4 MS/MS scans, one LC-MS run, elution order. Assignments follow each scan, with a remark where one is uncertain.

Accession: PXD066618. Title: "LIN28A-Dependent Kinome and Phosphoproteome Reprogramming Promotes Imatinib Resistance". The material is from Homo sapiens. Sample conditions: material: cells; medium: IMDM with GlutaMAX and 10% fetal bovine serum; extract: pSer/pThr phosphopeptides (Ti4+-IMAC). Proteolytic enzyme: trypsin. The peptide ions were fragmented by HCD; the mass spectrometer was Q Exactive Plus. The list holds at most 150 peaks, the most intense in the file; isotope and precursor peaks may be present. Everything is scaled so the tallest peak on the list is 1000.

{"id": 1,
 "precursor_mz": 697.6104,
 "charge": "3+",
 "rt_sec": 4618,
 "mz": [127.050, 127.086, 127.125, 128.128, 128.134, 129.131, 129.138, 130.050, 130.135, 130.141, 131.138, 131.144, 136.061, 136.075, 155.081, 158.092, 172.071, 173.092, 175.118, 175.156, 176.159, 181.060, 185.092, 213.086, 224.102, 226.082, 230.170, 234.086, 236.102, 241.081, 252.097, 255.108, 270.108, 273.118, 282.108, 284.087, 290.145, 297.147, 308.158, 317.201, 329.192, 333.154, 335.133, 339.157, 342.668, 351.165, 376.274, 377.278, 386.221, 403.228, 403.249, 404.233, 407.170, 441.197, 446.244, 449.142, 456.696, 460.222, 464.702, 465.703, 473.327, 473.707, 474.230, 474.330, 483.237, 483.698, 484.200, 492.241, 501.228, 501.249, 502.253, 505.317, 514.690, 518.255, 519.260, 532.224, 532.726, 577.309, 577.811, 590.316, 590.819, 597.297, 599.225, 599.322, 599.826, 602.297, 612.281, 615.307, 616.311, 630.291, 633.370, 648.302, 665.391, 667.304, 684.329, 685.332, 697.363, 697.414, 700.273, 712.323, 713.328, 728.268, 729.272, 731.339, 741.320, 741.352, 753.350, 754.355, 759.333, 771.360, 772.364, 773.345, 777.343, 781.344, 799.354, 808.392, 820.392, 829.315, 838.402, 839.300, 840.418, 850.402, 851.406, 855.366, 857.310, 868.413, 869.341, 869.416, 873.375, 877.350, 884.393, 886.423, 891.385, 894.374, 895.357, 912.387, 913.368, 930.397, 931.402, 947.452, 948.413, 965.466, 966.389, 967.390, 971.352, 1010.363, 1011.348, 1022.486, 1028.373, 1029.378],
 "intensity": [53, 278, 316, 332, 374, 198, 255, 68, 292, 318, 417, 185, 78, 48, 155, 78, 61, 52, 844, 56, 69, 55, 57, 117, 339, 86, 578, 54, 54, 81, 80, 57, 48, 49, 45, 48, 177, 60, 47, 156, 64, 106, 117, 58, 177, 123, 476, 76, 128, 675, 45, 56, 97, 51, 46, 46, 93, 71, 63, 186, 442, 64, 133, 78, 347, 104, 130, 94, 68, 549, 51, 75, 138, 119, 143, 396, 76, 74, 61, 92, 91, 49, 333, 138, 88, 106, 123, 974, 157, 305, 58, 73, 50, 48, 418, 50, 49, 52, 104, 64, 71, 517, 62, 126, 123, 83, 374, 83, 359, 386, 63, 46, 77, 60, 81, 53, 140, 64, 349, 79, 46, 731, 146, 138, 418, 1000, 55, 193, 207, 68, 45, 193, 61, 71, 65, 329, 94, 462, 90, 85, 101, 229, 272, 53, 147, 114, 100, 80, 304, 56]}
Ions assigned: y1 = 175.12 | y2 = 290.15 | y3 = 403.23 | y4 = 518.26 | y5 = 615.31 | y5^2 = 308.16 | y7 = 869.34 | y8 = 966.39 | y8^2 = 483.70 | y9^2 = 532.22 | b1 = 317.20 | b2 = 484.20 | b3 = 599.23 | b4 = 728.27 | b5 = 857.31 | b6 = 971.35 | b7 = 1028.37 | y1-NH3 = 158.09 | y2-NH3 = 273.12 | y4-NH3 = 501.23 | y5-H2O = 597.30 | y6-H3PO4 = 684.33 | y6-H3PO4^2 = 342.67 | y7-H3PO4 = 771.36 | y8-H3PO4 = 868.41 | y9-H3PO4 = 965.47 | y9-H3PO4^2 = 483.24 | y10-H3PO4 = 1022.49 | b2-H3PO4 = 386.22 | b3-H3PO4 = 501.25 | b4-H3PO4 = 630.29 | b5-H3PO4 = 759.33 | b5-H2O = 839.30 | b6-H3PO4 = 873.38 | b7-H3PO4 = 930.40 | b7-H2O = 1010.36 | b7-NH3 = 1011.35 | a4 = 700.27 | a5 = 829.32 | GP-CO internal = 127.09 | GP internal = 155.08 | NG internal = 172.07 | PS internal = 185.09 | PD internal = 213.09 | PDLD internal = 441.20 | PPSS[Phospho] internal = 449.14 | whole tag = 230.17 | reporter ion = 127.13 | reporter ion = 128.13 | reporter ion = 128.13 | reporter ion = 129.13 | reporter ion = 129.14 | reporter ion = 130.14 | reporter ion = 130.14 | reporter ion = 131.14 | reporter ion = 131.14 | y3 13C = 404.23 | b3-H3PO4 13C = 502.25 | y9^2 13C = 532.73 | y5 13C = 616.31 | y6-H3PO4 13C = 685.33 | b4 13C = 729.27 | y7-H3PO4 13C = 772.36 | y8-H3PO4 13C = 869.42 | b7-H3PO4 13C = 931.40 | y8 13C = 967.39 | b7 13C = 1029.38
Assignment: [TMT6plex]-SS[Phospho]DEENGPPSS[Phospho]PDLDR - 95%; else [TMT6plex]-S[Phospho]SDEENGPPSS[Phospho]PDLDR - 5%
The site of the modification is ambiguous.
Matched intensity: 63%

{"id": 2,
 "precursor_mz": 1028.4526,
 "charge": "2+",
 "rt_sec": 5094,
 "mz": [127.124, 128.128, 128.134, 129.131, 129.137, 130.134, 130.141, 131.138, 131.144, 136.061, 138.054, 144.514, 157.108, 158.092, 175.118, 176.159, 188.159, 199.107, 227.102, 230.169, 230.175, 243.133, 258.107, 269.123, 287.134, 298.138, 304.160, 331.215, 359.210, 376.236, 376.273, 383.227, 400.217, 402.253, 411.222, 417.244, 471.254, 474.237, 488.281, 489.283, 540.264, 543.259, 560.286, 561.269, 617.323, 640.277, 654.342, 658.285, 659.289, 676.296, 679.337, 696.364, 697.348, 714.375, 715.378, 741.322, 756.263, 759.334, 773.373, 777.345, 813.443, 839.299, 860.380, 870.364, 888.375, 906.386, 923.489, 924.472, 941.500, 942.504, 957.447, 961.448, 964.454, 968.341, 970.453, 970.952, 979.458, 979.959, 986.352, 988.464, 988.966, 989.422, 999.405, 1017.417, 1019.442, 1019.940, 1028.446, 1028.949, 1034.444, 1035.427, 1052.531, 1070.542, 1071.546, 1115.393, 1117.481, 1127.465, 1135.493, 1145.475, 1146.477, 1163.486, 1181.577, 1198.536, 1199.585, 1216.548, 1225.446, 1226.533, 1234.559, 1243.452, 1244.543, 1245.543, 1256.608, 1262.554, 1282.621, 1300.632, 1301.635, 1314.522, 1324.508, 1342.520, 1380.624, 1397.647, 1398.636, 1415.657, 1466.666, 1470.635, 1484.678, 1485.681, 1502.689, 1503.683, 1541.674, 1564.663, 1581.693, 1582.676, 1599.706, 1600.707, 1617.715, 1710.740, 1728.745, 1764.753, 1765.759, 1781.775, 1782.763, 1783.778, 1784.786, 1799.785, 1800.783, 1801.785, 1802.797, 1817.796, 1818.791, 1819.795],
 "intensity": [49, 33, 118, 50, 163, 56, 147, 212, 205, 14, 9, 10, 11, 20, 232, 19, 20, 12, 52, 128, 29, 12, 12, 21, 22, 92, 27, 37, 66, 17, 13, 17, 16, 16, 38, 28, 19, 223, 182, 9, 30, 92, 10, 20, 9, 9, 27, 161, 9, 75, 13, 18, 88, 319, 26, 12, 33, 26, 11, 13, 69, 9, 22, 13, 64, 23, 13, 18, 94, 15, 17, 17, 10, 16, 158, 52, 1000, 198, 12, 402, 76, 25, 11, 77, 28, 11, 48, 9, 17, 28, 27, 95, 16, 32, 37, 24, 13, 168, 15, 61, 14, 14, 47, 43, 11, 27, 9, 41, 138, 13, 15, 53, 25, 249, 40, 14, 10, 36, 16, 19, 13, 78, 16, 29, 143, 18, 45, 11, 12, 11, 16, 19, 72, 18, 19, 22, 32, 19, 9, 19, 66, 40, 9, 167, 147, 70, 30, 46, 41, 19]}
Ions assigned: y1 = 175.12 | y2 = 304.16 | y3 = 417.24 | y4 = 488.28 | y5 = 617.32 | y6 = 714.38 | y7 = 813.44 | y8 = 941.50 | y8^2 = 471.25 | y9 = 1070.54 | y10 = 1199.59 | y11 = 1300.63 | y12 = 1415.66 | b1 = 359.21 | b2 = 474.24 | b4 = 756.26 | b6 = 986.35 | b7 = 1115.39 | b8 = 1243.45 | b9 = 1342.52 | y1-H2O = 157.11 | y1-NH3 = 158.09 | y2-NH3 = 287.13 | y3-NH3 = 400.22 | y6-H2O = 696.36 | y6-NH3 = 697.35 | y8-H2O = 923.49 | y8-NH3 = 924.47 | y9-H2O = 1052.53 | y10-H2O = 1181.58 | y11-H2O = 1282.62 | y12-H2O = 1397.65 | y13-H3PO4 = 1484.68 | y14-H3PO4 = 1599.71 | b3-H3PO4 = 543.26 | b4-H3PO4 = 658.29 | b5-H3PO4 = 759.33 | b5-H2O = 839.30 | b6-H3PO4 = 888.38 | b6-H2O = 968.34 | b7-H3PO4 = 1017.42 | b8-H3PO4 = 1145.48 | b8-H2O = 1225.45 | b9-H3PO4 = 1244.54 | b9-H2O = 1324.51 | b11-H3PO4 = 1470.64 | b12-H3PO4 = 1541.67 | a1 = 331.22 | a9 = 1314.52 | prec-H3PO4^2 = 979.46 | prec-H2O^2 = 1019.44 | prec^2 = 1028.45 | PE-CO internal = 199.11 | PE internal = 227.10 | LE internal = 243.13 | EQ internal = 258.11 | PEA internal = 298.14 | PEAL internal = 411.22 | PEALE internal = 540.26 | whole tag = 230.17 | reporter ion = 127.12 | reporter ion = 128.13 | reporter ion = 128.13 | reporter ion = 129.13 | reporter ion = 129.14 | reporter ion = 130.13 | reporter ion = 130.14 | reporter ion = 131.14 | reporter ion = 131.14 | y4 13C = 489.28 | b4-H3PO4 13C = 659.29 | y6 13C = 715.38 | y8 13C = 942.50 | prec-H3PO4^2 13C = 979.96 | prec-H2O^2 13C = 1019.94 | prec^2 13C = 1028.95 | y9 13C = 1071.55 | b8-H3PO4 13C = 1146.48 | b9-H3PO4 13C = 1245.54 | y11 13C = 1301.64 | y13-H3PO4 13C = 1485.68 | y14-H3PO4 13C = 1600.71
Assignment: [TMT6plex]-EDS[Phospho]DTEEQVPEALER - 95%
Matched intensity: 72%

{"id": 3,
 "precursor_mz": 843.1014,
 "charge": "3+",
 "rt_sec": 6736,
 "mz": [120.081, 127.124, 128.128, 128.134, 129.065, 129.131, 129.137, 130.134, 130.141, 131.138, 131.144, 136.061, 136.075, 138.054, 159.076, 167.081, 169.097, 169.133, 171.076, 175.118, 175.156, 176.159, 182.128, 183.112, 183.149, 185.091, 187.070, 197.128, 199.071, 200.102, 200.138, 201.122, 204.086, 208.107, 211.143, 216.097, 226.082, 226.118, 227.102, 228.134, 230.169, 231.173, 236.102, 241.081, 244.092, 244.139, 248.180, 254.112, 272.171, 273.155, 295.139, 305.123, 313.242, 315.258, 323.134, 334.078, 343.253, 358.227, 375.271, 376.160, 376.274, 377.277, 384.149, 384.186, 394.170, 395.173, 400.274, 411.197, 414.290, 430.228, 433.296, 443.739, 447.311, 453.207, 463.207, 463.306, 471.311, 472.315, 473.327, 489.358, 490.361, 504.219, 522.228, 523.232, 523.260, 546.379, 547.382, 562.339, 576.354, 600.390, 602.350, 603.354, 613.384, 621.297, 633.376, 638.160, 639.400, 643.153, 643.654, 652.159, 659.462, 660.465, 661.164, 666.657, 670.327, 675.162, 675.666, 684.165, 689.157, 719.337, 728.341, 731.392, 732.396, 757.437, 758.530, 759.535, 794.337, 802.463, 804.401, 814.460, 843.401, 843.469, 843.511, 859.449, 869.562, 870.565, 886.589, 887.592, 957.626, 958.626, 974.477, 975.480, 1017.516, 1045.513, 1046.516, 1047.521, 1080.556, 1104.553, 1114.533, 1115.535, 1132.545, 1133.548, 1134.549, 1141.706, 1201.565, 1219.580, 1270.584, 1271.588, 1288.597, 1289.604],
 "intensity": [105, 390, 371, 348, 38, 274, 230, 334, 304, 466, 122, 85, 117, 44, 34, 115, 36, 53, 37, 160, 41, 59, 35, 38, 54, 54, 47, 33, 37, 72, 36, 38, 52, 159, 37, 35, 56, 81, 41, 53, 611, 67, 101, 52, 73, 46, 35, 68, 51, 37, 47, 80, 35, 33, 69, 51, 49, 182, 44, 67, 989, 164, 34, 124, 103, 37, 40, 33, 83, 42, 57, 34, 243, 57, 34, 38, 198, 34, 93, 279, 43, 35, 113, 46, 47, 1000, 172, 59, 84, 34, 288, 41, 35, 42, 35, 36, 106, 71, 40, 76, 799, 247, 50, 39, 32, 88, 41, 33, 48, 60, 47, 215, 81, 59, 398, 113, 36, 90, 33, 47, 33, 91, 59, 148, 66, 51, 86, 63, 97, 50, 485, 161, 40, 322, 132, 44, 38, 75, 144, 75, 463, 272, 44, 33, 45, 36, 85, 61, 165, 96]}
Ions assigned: y1 = 376.27 | y2 = 489.36 | y3 = 546.38 | y4 = 659.46 | y5 = 758.53 | y6 = 886.59 | y7 = 957.63 | y9 = 1141.71 | b1 = 358.23 | b2 = 471.31 | b3 = 602.35 | b4 = 731.39 | b5 = 859.45 | b6 = 974.48 | b7 = 1045.51 | b8 = 1132.55 | b9 = 1219.58 | y6-NH3 = 869.56 | b8-H2O = 1114.53 | b9-H2O = 1201.57 | b10-H3PO4 = 1288.60 | a7 = 1017.52 | a8 = 1104.55 | AS internal = 159.08 | PS-H2O internal = 167.08 | PS internal = 185.09 | DA internal = 187.07 | AQ internal = 200.10 | QV-CO internal = 200.14 | QD-CO internal = 216.10 | QV internal = 228.13 | QD internal = 244.09 | PSAQ internal = 384.19 | whole tag = 230.17 | reporter ion = 127.12 | reporter ion = 128.13 | reporter ion = 128.13 | reporter ion = 129.13 | reporter ion = 129.14 | reporter ion = 130.13 | reporter ion = 130.14 | reporter ion = 131.14 | reporter ion = 131.14 | whole tag 13C = 231.17 | y1 13C = 377.28 | b2 13C = 472.32 | y2 13C = 490.36 | y3 13C = 547.38 | b3 13C = 603.35 | y4 13C = 660.47 | b4 13C = 732.40 | y5 13C = 759.54 | y6-NH3 13C = 870.57 | y6 13C = 887.59 | y7 13C = 958.63 | b6 13C = 975.48 | b7 13C = 1046.52 | b7 13C2 = 1047.52 | b8-H2O 13C = 1115.54 | b8 13C = 1133.55 | b8 13C2 = 1134.55 | b10-H3PO4 13C = 1289.60
Assignment: [TMT6plex]-QLMEQDASSS[Phospho]PSAQVIGLK[TMT6plex] - 80%; else [TMT6plex]-QLMEQDASSSPS[Phospho]AQVIGLK[TMT6plex] - 15%
The site of the modification is ambiguous.

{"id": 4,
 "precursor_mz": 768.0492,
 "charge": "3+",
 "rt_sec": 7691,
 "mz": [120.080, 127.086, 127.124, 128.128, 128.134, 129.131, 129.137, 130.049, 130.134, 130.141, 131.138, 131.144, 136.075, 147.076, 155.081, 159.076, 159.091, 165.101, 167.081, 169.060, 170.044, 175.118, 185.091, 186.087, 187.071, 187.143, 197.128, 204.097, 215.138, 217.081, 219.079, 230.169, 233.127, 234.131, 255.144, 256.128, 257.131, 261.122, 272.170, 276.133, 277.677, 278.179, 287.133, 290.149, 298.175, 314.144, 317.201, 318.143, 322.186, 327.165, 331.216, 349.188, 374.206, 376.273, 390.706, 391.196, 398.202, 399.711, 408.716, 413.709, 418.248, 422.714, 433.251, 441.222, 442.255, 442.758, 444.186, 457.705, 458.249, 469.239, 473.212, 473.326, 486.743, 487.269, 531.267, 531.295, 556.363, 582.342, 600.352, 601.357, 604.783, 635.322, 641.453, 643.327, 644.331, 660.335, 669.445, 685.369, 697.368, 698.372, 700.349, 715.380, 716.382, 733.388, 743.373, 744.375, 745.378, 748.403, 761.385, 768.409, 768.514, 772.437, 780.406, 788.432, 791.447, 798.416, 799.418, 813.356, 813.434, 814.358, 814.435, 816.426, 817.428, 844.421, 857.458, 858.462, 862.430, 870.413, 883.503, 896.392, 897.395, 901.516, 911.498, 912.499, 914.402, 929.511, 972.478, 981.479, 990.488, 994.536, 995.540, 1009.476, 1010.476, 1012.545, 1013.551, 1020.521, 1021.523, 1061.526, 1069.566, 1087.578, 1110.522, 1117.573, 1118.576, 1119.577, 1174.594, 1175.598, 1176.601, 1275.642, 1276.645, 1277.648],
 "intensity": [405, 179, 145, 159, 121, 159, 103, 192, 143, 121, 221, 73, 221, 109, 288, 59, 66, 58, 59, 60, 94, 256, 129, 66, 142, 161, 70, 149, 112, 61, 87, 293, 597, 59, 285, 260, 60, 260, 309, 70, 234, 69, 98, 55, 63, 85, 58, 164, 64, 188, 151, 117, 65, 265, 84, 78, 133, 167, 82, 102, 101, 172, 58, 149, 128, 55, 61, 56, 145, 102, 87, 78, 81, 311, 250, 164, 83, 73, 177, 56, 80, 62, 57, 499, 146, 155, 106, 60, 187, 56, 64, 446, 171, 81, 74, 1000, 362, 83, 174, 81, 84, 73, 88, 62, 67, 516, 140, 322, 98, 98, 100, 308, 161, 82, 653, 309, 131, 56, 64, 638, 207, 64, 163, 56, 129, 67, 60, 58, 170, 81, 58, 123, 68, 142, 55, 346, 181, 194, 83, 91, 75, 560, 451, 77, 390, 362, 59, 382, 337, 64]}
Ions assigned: y1 = 175.12 | y2 = 272.17 | y3 = 458.25 | y5 = 643.33 | y6 = 744.38 | y7 = 857.46 | y8 = 1020.52 | y9 = 1117.57 | y10 = 1174.59 | y11 = 1275.64 | b1 = 331.22 | b2 = 418.25 | b5 = 813.36 | b6 = 914.40 | y2-NH3 = 255.14 | y3-NH3 = 441.22 | b3-H3PO4 = 487.27 | b4-H3PO4 = 600.35 | b5-H3PO4 = 715.38 | b6-H3PO4 = 816.43 | b6-H2O = 896.39 | b7-H3PO4 = 929.51 | b7-H2O = 1009.48 | b8-H2O = 1110.52 | b9-H3PO4 = 1087.58 | GP-CO internal = 127.09 | GP internal = 155.08 | TG internal = 159.08 | GQ internal = 186.09 | TI-CO internal = 187.14 | TI-H2O internal = 197.13 | TI internal = 215.14 | DT internal = 217.08 | PY-CO internal = 233.13 | TGP internal = 256.13 | PY internal = 261.12 | TGQ internal = 287.13 | GPY internal = 318.14 | PYL internal = 374.21 | TGQW internal = 473.21 | PYLTGQ internal = 660.34 | imm. Y = 136.08 | imm. W = 159.09 | whole tag = 230.17 | reporter ion = 127.12 | reporter ion = 128.13 | reporter ion = 128.13 | reporter ion = 129.13 | reporter ion = 129.14 | reporter ion = 130.13 | reporter ion = 130.14 | reporter ion = 131.14 | reporter ion = 131.14 | PY-CO internal 13C = 234.13 | TGP internal 13C = 257.13 | b4-H3PO4 13C = 601.36 | y5 13C = 644.33 | b5-H3PO4 13C = 716.38 | y6 13C = 745.38 | b5 13C = 814.36 | b6-H3PO4 13C = 817.43 | y7 13C = 858.46 | b6-H2O 13C = 897.40 | b7-H2O 13C = 1010.48 | y8 13C = 1021.52 | y9 13C = 1118.58 | y9 13C2 = 1119.58 | y10 13C = 1175.60 | y10 13C2 = 1176.60 | y11 13C = 1276.65 | y11 13C2 = 1277.65
Assignment: [TMT6plex]-TSS[Phospho]LDTITGPYLTGQWPR - 95%
Matched intensity: 64%